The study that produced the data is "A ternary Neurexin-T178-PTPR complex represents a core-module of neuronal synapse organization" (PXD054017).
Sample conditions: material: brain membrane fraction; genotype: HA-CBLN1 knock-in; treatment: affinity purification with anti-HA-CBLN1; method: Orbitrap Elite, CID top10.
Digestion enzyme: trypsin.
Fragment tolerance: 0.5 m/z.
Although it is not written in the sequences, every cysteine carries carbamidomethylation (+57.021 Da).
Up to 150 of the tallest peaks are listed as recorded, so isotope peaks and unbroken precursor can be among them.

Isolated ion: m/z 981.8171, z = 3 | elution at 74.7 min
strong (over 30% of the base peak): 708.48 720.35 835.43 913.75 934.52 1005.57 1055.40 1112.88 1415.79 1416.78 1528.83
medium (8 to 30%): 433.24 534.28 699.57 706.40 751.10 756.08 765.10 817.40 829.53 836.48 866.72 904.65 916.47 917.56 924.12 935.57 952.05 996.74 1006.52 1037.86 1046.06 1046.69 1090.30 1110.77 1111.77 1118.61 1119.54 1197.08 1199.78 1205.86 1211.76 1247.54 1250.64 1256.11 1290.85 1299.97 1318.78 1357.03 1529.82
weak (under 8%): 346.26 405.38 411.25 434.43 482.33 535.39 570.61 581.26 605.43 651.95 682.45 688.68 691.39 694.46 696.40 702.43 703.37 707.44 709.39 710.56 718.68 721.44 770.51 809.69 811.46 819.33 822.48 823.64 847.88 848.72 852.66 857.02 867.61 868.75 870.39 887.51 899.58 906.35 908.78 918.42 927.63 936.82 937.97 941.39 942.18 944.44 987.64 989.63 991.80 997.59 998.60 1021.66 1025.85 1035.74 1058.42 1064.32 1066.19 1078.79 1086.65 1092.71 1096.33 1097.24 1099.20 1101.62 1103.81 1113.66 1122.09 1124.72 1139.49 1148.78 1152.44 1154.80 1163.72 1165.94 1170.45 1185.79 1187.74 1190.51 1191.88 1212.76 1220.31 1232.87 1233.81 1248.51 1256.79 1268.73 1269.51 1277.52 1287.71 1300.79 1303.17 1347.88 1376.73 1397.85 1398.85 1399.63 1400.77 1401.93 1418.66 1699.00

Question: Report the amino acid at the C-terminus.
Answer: Arginine (R).

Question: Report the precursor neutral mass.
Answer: A neutral mass of 2942.429 Da follows from (m/z − 1.00728) × 3.

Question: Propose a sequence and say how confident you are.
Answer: KEFSLTCMITGFLPAEIAVDWTSNGR [confident]

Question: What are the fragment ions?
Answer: 346.26 = y3 | 433.24 = y4 | 434.43 = y4 iso1 | 534.28 = y5 | 535.39 = y5 iso1 | 605.43 = b5 | 699.57 = y13-H2O^2 or b12-H2O^2 | 702.43 = y6-H2O | 706.40 = b6 | 707.44 = b6 iso1 | 708.48 = y13^2 or b12^2 | 720.35 = y6 | 721.44 = y6 iso1 | 756.08 = b13-H2O^2 or y14-H2O^2 | 765.10 = y14^2 or b13^2 | 817.40 = y7-H2O | 829.53 = y15-H2O^2 | 835.43 = y7 | 836.48 = y7 iso1 | 904.65 = b16-H2O^2 | 913.75 = b16^2 | 916.47 = y8-H2O | 917.56 = y17^2 | 934.52 = y8 | 935.57 = y8 iso1 | 996.74 = b18-H2O^2 | 1005.57 = y9 | 1006.52 = y9 iso1 | 1046.06 = b19-H2O^2 | 1055.40 = b19^2 | 1101.62 = y10-NH3 | 1110.77 = y20-H2O^2 or b9 | 1112.88 = b20^2 | 1118.61 = y10 | 1205.86 = b21^2 | 1211.76 = b10 | 1212.76 = b10 iso1 | 1250.64 = b11-H2O | 1256.11 = b22^2 | 1268.73 = b11 | 1290.85 = b23-H2O^2 | 1299.97 = b23^2 | 1318.78 = y12 | 1357.03 = b24^2 | 1415.79 = y13 | 1416.78 = y13 iso1 | 1528.83 = y14 or b13